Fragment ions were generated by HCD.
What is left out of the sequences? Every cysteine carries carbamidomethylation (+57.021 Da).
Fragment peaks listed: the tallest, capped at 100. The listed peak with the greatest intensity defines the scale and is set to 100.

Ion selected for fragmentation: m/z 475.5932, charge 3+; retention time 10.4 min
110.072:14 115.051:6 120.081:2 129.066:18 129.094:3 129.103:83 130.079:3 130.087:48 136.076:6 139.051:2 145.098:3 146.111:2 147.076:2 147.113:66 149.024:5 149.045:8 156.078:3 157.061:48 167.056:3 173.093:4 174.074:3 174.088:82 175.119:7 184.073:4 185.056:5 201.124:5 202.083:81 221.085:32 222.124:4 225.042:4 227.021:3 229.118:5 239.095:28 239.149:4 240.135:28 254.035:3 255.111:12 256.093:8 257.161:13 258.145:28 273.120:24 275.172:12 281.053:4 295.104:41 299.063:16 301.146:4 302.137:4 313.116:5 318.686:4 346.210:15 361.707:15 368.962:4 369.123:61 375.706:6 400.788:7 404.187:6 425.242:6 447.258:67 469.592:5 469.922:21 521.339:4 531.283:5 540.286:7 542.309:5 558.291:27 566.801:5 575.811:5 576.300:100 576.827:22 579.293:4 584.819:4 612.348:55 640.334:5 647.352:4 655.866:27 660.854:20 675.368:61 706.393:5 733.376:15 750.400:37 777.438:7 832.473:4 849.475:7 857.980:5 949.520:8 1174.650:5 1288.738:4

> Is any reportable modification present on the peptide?
None to report.

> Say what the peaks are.
* 147.11 = y(1)+
* 275.17 = y(2)+
* 346.21 = y(3)+
* 447.26 = y(4)+
* 576.30 = y(5)+
* 675.37 = y(6)+
* 576.83 = y(10)++
* 612.35 = y(11)++
* 655.87 = y(12)++
* 202.08 = b(2)+
* 273.12 = b(3)+
* 542.31 = b(5)+
* 750.40 = b(7)+
* 375.71 = b(7)++
* 849.48 = b(8)+
* 425.24 = b(8)++
* 540.29 = b(10)++
* 575.81 = b(11)++
* 129.10 = y(1)-H2O+
* 130.09 = y(1)-NH3+
* 257.16 = y(2)-H2O+
* 258.15 = y(2)-NH3+
* 558.29 = y(5)-H2O+
* 647.35 = y(12)-NH3++
* 184.07 = b(2)-H2O+
* 185.06 = b(2)-NH3+
* 255.11 = b(3)-H2O+
* 256.09 = b(3)-NH3+
* 733.38 = b(7)-NH3+
* 531.28 = b(10)-H2O++
* 566.80 = b(11)-H2O++
* 174.09 = a(2)+
* 469.59 = p-H2O+++
* 469.92 = p-NH3+++
* 145.10 = TA-CO internal
* 173.09 = TA internal
* 201.12 = VE-CO internal
* 229.12 = VE internal
* 302.14 = ETA internal
* 110.07 = immonium H

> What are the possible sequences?
NSALRAHVETAQK
Chance of being right: 99%

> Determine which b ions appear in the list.
b2, b3, b5, b7, b8, b10 and b11.

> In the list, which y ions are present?
y1, y2, y3, y4, y5, y6, y10, y11 and y12.